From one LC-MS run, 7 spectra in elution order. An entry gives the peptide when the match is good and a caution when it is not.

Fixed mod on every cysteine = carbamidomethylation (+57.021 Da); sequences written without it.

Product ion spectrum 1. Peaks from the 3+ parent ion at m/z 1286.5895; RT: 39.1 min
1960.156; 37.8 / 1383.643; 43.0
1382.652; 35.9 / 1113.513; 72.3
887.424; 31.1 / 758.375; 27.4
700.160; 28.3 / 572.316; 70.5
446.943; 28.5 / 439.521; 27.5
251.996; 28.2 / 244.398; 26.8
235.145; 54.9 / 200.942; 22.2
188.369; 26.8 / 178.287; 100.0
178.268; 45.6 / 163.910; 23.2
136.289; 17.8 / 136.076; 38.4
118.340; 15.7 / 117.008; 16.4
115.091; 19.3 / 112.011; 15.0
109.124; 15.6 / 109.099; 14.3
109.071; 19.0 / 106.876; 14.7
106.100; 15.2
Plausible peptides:
1. YVQPPEM[+15.9949]IGPMRPEQFSDEVEPATPEEGEPATQR 30%
2. YVQPPEMIGPM[+15.9949]RPEQFSDEVEPATPEEGEPATQR 25%
Observed mass: 3856.747 Da
Annotated peaks under the best match: 1113.513: y10 | 572.316: y5 | 235.145: a2 | 136.076: immonium Y | 1382.652: y13 | 887.424: y8 | 758.375: y7

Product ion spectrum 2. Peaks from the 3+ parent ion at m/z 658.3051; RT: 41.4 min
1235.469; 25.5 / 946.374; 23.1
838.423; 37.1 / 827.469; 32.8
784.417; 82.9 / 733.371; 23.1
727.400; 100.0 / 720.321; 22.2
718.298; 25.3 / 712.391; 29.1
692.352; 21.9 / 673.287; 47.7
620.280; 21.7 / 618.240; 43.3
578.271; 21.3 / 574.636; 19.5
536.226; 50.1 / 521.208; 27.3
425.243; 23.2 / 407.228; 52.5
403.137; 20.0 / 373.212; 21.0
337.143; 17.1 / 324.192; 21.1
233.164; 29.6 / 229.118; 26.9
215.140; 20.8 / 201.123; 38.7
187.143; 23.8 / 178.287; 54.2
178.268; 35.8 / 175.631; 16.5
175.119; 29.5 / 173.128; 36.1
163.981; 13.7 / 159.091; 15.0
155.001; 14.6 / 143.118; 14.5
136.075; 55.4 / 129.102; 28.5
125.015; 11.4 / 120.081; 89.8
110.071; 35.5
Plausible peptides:
1. [-17.0265]-QVLTLTVCECLHGSGCR 90%
PTMs: cyclisation to pyroglutamate on the N-terminus
Precursor mass error: -1.5 ppm
Organism: Homo sapiens
Observed mass: 1971.893 Da
Annotated peaks: 407.228: b4-H2O | 536.226: y5 | 673.287: y6 | 618.240: y10++ | 110.071: immonium H | 175.119: y1 | 1235.469: y10 | 718.298: y12++ | 425.243: b4 | 324.192: b3 | 337.143: y6++

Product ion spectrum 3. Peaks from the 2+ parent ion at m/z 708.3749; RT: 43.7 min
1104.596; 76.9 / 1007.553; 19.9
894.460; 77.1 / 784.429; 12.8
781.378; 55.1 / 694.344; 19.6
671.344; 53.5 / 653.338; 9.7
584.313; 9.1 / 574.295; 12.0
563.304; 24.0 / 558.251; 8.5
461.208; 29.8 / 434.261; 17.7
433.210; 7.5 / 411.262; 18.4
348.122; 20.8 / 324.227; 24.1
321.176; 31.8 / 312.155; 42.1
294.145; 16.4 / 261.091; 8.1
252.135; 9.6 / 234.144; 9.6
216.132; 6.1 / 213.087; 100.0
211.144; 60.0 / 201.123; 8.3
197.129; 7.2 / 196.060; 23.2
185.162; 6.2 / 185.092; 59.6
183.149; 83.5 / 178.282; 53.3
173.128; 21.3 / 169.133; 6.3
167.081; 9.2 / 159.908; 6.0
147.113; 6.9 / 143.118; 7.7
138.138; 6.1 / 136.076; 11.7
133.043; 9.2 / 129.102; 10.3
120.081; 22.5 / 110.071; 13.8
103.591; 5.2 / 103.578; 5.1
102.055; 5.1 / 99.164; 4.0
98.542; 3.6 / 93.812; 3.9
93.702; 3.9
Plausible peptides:
1. DPVPIISMEISSK 99%
PTMs: none
Precursor mass error: -1.8 ppm
Organism: Homo sapiens
Observed mass: 1414.735 Da
Annotated peaks: 213.087: b2 | 183.149: internal PI-CO | 894.460: y8 | 1104.596: y10 | 211.144: internal PI | 185.092: a2 | 781.378: y7 | 671.344: internal PIISME | 312.155: b3 | 321.176: y3 | 461.208: internal ISME | 324.227: internal PII | 563.304: y5 | 173.128: internal IS-CO | 348.122: internal SME | 1007.553: y9 | 694.344: y6 | 411.262: internal PIIS | 434.261: y4 | 294.145: b3-H2O | 129.102: y1-H2O | 234.144: y2 | 201.123: internal IS | 261.091: internal ME | 197.129: internal PV | 147.113: y1 | 169.133: internal PV-CO | 216.132: y2-H2O | 102.055: immonium E

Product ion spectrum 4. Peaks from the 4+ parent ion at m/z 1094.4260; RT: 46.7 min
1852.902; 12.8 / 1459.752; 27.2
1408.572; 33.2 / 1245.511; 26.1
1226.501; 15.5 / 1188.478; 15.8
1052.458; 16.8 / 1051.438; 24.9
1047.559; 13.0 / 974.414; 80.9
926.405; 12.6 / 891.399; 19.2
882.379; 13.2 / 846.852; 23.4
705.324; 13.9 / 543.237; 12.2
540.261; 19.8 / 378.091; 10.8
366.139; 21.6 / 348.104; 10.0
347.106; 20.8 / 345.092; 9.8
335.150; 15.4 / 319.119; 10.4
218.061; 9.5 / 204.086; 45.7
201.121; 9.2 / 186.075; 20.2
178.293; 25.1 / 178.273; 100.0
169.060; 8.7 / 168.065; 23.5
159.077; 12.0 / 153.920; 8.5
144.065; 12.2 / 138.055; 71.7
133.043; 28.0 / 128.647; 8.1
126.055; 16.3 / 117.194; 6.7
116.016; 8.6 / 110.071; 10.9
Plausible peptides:
1. DACGCCWECANLEGQLCDLDPSAHFYGHCGEQLECR 90%
PTMs: only the fixed ones
Precursor mass error: -2.2 ppm
Organism: Homo sapiens
Observed mass: 4373.675 Da
Annotated peaks: 974.414: y16++ | 1408.572: y11 | 133.043: immonium C(cam) | 1245.511: y10 | 1051.438: y8 | 846.852: y13++ | 347.106: b3 | 540.261: internal PSAHF | 891.399: y7 | 1188.478: y9 | 335.150: y2 | 882.379: y14++ | 159.077: a2 | 110.071: immonium H | 378.091: internal CGC | 169.060: b2-H2O

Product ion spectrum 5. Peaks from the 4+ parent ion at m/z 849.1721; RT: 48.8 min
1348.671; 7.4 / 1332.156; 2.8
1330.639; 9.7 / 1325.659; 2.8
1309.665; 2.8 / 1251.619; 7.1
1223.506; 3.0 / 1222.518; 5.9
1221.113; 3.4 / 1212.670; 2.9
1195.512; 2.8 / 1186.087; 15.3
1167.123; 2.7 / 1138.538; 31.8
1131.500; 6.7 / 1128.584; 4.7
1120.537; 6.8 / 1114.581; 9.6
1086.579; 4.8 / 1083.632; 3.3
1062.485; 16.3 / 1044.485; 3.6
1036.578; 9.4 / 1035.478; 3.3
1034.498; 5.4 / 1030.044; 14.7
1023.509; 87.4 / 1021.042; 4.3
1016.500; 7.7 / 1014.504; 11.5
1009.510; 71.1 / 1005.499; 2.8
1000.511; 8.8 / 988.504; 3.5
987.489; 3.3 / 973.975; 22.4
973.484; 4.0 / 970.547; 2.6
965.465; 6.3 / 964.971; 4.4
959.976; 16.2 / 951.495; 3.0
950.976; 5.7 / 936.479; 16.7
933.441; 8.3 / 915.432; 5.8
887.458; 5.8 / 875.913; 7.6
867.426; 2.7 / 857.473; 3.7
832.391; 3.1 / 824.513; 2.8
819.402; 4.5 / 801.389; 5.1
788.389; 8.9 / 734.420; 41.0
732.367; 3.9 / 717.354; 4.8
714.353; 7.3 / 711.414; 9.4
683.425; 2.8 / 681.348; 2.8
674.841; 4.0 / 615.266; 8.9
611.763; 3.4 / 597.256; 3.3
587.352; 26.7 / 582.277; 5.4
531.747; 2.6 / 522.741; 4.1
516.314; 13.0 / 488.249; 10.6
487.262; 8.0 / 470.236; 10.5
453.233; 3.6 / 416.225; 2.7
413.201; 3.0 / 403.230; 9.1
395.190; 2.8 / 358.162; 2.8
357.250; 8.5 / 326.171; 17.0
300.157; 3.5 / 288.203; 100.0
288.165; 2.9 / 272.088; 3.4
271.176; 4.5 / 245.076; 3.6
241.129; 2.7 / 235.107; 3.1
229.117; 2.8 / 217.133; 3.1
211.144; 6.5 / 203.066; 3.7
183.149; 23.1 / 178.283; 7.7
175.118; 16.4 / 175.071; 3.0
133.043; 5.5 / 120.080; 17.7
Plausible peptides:
1. ETTRPFSNECLGTTRPVVPIDSSDFALDIR 99%
PTMs: only the fixed ones
Precursor mass error: -2.3 ppm
Organism: Homo sapiens
Observed mass: 3392.659 Da
Annotated peaks: 288.203: y2 | 1023.509: y9 | 734.420: y6 | 1138.538: y10 | 587.352: y5 | 183.149: internal PI-CO | 973.975: b17++ | 120.080: immonium F | 326.171: internal PID | 936.479: y8 | 175.118: y1 | 1062.485: b9 | 1186.087: b21++ | 1030.044: y19++ | 516.314: y4 | 1014.504: b18-H2O++ | 488.249: b4 | 470.236: b4-H2O | 1330.639: b24++ | 403.230: y3 | 615.266: internal PIDSSD | 933.441: b8 | 875.913: b15++ | 1348.671: y12 | 714.353: b6-H2O | 1251.619: y11 | 1120.537: y10-H2O | 211.144: internal PI | 965.465: b17-NH3++ | 1222.518: b10 | 915.432: b8-H2O | 133.043: immonium C(cam) | 801.389: b7-H2O | 1086.579: y20++ | 1128.584: b20++ | 819.402: b7 | 271.176: y2-NH3 | 964.971: b17-H2O++ | 1021.042: y19-H2O++ | 522.741: b9-H2O++ | 674.841: y12++ | 732.367: b6 | 203.066: internal DS | 1044.485: b9-H2O | 300.157: internal ALD | 611.763: b10++ | 235.107: internal FS | 175.071: internal SS | 413.201: internal PIDS | 229.117: internal ID | 1005.499: y9-H2O | 416.225: y7-H2O++ | 531.747: b9++

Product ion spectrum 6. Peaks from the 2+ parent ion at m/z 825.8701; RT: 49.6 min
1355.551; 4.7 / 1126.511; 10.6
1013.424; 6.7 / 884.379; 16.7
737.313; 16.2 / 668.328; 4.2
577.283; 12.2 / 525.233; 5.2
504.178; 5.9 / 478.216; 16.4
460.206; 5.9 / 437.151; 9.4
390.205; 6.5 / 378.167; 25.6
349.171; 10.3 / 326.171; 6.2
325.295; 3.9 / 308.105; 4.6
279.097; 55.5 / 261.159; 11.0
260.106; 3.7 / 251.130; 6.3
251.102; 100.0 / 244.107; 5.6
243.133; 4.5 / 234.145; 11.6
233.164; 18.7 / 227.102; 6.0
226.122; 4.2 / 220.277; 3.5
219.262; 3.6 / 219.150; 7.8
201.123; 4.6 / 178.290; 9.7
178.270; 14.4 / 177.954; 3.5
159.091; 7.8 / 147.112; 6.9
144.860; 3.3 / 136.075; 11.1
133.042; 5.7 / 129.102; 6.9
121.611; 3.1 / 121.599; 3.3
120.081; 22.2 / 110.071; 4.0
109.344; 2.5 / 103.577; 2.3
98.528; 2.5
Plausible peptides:
1. DYVFIEFCVEDSK 99%
PTMs: only the fixed ones
Precursor mass error: -1.6 ppm
Organism: Homo sapiens
Observed mass: 1649.726 Da
Annotated peaks: 251.102: a2 | 279.097: b2 | 378.167: b3 | 120.081: immonium F | 233.164: internal FI-CO | 884.379: y7 | 478.216: y4 | 737.313: y6 | 577.283: y5 | 234.145: y2 | 136.075: immonium Y | 261.159: internal FI | 1126.511: y9 | 349.171: y3 | 437.151: internal EFC | 129.102: y1-H2O | 147.112: y1 | 1013.424: y8 | 390.205: internal FIE | 504.178: internal CVED | 460.206: y4-H2O | 133.042: immonium C(cam) | 525.233: b4 | 308.105: internal FC | 243.133: internal IE | 260.106: internal CV

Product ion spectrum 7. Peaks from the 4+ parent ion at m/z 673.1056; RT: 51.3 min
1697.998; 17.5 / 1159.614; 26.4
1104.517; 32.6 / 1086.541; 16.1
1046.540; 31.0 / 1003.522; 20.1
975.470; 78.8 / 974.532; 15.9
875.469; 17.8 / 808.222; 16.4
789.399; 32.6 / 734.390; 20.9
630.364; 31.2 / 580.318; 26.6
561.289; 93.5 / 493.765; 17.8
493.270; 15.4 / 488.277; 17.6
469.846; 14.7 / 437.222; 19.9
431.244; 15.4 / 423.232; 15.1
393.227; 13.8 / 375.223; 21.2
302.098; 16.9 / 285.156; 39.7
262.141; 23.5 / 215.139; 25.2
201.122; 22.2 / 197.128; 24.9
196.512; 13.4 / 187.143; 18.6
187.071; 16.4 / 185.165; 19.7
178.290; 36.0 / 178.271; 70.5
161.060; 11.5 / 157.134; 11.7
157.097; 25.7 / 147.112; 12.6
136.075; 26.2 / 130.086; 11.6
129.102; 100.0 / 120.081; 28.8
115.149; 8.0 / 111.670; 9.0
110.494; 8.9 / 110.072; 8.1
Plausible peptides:
1. GVQIQAHPSQLVLTLEGEDLGELDK 99%
PTMs: none
Precursor mass error: -1.4 ppm
Organism: Homo sapiens
Observed mass: 2688.393 Da
Annotated peaks: 129.102: a2 | 561.289: y5 | 975.470: y9 | 285.156: b3 | 789.399: y7 | 1104.517: y10 | 1046.540: b10 | 580.318: b11++ | 1159.614: b11 | 157.097: b2 | 215.139: internal LT | 197.128: internal LT-H2O | 262.141: y2 | 375.223: y3 | 734.390: b7 | 187.143: internal LT-CO | 302.098: internal GED | 187.071: internal EG | 147.112: y1 | 130.086: y1-NH3 | 110.072: immonium H

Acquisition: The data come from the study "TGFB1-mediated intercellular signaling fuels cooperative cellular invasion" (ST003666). The sample was prepared from Homo sapiens. Proteins were subjected to digestion with trypsin. Run on Thermo Orbitrap Fusion Lumos Tribrid, fragmented with HCD.